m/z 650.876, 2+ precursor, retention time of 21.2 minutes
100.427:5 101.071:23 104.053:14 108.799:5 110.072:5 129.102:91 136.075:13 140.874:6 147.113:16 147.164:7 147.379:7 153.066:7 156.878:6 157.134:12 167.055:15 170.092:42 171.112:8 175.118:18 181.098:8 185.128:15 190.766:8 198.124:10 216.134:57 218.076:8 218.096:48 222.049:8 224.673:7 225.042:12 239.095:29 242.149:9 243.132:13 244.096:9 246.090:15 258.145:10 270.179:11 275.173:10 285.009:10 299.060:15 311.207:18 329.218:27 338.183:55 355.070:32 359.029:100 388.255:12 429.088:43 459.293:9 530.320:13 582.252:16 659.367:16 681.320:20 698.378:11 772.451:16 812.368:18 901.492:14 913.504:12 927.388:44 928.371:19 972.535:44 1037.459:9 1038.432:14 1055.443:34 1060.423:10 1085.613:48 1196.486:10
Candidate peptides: {"SKLAELEAALQK": 0.99}
PTMs: none
Chemical formula: C57H101N15O19
Theoretical neutral mass: 1299.7398 Da
Matched intensity: 35%
Bond coverage: 10 of 11
Peak labels: 101.071 immonium Q | 129.102 y1-H2O | 147.113 y1 | 198.124 b2-H2O | 216.134 b2 | 258.145 y2-NH3 | 275.173 y2 | 311.207 b3-H2O | 329.218 b3 | 388.255 y3 | 459.293 y4 | 530.320 y5 | 659.367 y6 | 772.451 y7 | 901.492 y8 | 913.504 b9 | 972.535 y9 | 1085.613 y10
Probably mixed in: NMQDMVEDYR/2 at m/z 650.77, with 175.118 y1 | 246.090 b2 | 338.183 y2 | 582.252 y4 | 681.320 y5 | 927.388 y7 | 1055.443 y8

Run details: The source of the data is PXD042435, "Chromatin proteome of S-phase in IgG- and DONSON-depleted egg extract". The sample originates from Xenopus laevis. Peptides were produced with trypsin as the protease. For these measurements the instrument was Orbitrap Fusion Lumos.